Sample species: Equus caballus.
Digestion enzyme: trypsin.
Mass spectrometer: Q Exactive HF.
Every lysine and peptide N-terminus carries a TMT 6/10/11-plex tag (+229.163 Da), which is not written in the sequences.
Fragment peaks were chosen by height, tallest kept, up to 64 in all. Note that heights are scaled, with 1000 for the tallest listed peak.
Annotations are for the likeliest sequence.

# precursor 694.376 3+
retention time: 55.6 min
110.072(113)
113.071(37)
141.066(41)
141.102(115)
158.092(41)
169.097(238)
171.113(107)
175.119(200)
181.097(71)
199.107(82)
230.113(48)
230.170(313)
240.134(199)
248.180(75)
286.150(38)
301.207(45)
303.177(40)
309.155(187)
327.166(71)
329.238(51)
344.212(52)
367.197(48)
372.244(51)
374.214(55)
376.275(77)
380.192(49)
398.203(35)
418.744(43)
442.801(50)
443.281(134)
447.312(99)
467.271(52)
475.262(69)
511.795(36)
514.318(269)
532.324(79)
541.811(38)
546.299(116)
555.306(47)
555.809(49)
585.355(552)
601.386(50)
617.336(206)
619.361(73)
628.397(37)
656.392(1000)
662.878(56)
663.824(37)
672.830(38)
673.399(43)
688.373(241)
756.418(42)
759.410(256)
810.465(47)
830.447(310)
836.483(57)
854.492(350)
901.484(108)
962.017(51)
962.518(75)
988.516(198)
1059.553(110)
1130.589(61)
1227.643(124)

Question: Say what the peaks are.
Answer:
y1 +R	175.12
y3 +GA	303.18
y4 +A	374.21
y5 +T	475.26
y6 +A	546.30
y7 +A	617.34
y8 +A	688.37
y9 +A	759.41
y10 +A	830.45
y11 +A	901.48
y12 +S	988.52
y13 +A	1059.55
y14 +A	1130.59
y15 +P	1227.64
b1 +A	301.21
b2 +A	372.24
b3 +A	443.28
b4 +A	514.32
b5 +A	585.36
b6 +A	656.39
b8 +PT	854.49
y1-NH3	158.09
y3-NH3	286.15
b8-H2O	836.48
a6	628.40
AP-CO internal	141.10
AP internal	169.10
PT-CO internal	171.11
PT-H2O internal	181.10
PT internal	199.11
AAS internal	230.11
AAP internal	240.13
PAAS internal	327.17
APTP internal	367.20
PAASA internal	398.20
tag ion	230.17

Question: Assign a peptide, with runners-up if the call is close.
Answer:
1. AAAAAAPTPAASAAAAAATAGAR (99%)

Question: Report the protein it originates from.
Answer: Guanylate cyclase soluble subunit alpha-2 (GUCY1A2, F6SLT6), residues 50 to 72.

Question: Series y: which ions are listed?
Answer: y1, y3, y4, y5, y6, y7, y8, y9, y10, y11, y12, y13, y14 and y15.

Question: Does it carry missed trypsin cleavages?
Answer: No, none.